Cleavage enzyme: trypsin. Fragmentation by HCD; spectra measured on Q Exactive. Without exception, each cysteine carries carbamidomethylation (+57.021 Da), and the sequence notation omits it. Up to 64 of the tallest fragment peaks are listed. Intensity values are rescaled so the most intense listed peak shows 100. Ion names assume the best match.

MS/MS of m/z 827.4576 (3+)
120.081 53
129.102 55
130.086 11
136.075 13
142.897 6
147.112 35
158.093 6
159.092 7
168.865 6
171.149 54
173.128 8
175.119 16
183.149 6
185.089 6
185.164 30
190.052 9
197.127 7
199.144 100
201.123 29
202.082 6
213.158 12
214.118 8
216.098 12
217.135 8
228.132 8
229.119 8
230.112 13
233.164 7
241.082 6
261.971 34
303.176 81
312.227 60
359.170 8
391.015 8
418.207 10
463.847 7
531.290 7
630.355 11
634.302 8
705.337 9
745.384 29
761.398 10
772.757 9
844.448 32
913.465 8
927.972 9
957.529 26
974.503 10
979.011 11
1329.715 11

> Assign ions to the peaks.
y1: 175.119
y2: 303.176
y3: 418.207
y4: 531.290
y5: 630.355
y6: 745.384
y7: 844.448
y8: 957.529
y11: 1329.715
b2: 199.144
b3: 312.227
y1-NH3: 158.093
a2: 171.149
internal VL-CO: 185.164
internal ID-CO: 201.123
internal VL: 213.158
internal VN: 214.118
internal NT: 216.098
internal ID: 229.119

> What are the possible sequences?
VVLVNTGPDAGKLCVIVDVIDQR
Certainty: very high
Could also be: none